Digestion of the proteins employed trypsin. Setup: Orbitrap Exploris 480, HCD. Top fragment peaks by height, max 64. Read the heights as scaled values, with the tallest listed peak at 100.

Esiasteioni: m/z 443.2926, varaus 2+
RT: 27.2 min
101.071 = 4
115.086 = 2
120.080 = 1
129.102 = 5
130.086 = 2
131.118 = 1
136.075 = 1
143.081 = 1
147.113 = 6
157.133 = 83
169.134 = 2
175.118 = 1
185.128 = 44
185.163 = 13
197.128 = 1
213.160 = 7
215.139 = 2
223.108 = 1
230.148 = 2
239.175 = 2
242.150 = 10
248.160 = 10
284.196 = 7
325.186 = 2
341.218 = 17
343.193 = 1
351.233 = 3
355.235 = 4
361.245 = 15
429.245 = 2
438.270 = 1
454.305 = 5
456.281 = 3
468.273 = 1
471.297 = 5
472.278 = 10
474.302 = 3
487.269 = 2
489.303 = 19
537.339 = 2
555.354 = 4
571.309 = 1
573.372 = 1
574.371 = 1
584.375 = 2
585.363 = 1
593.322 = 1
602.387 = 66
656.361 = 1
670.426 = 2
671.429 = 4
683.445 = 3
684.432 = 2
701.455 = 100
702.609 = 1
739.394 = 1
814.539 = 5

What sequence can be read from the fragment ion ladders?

The precursor m/z of 443.2926 at charge 2+ translates to a neutral mass of 884.571 Da.

y series (read from the C-terminus; start 19.018, water plus a proton):
y1 147.113: +128.095 = K
y2 248.160: +101.047 = T
y3 361.245: +113.085 = L/I
y4 489.303: +128.058 = Q
y5 602.387: +113.084 = L/I
y6 701.455: +99.068 = V
y7 814.539: +113.084 = L/I
From the last y ion to the whole peptide (MH+): 71.04 = A

b series, N-terminal residue first, counted from a proton (1.007):
b2 185.128: +184.121 = a gap that may be A + L/I (this step gives no order)
b3 284.196: +99.068 = V

The peptide comes out as ALVLQLTK, calculated mass 884.570 Da. The masses do not tell L from I, so that choice is not read from the ladders.

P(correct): 0.99
Interpreted peaks: 147.11 is y1, 248.16 is y2, 361.25 is y3, 489.30 is y4, 602.39 is y5, 701.46 is y6, 351.23 is y6(2+), 814.54 is y7, 185.13 is b2, 284.20 is b3, 129.10 is y1-H2O, 130.09 is y1-NH3, 230.15 is y2-H2O, 471.30 is y4-H2O, 472.28 is y4-NH3, 584.38 is y5-H2O, 585.36 is y5-NH3, 683.45 is y6-H2O, 684.43 is y6-NH3, 157.13 is a2, 185.16 is int LV-CO, 197.13 is int LT-H2O, 213.16 is int LV, 215.14 is int LT, 242.15 is int LQ, 341.22 is int VLQ, 355.24 is int LQL, 454.31 is int LVLQ, 456.28 is int LQLT, 101.07 is imm Q
Probable second peptide in the scan: KNPFPAPVLSVR (3+), giving 175.12 is y1, 474.30 is y4, 487.27 is b4, 573.37 is y5, 670.43 is y6